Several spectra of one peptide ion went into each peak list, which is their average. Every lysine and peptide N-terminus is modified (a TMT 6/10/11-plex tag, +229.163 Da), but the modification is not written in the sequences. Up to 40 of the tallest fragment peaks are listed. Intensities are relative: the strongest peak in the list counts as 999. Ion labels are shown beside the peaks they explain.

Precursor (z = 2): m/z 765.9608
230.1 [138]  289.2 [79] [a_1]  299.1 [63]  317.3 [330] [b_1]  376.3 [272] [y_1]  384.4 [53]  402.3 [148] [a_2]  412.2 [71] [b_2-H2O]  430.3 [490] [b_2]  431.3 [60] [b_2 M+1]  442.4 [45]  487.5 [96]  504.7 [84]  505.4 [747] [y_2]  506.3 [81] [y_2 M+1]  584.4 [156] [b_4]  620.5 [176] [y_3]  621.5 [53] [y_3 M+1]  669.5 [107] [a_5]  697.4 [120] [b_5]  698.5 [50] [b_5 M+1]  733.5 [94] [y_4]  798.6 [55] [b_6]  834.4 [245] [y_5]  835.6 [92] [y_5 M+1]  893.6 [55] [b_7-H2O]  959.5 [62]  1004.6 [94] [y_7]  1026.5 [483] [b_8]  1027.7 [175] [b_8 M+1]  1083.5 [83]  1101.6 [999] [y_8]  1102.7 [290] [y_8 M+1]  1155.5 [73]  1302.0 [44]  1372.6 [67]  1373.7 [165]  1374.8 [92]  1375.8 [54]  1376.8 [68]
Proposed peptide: SLPGITIDEK [0.99]
Elemental formula: C63[13C]8H121N13[15N]2O21 | Explained intensity: 82% | Backbone bonds with an ion: 9 of 9

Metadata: Sample organism: Zea mays. Fragmentation method: CID. Fragment tolerance: 0.5 m/z.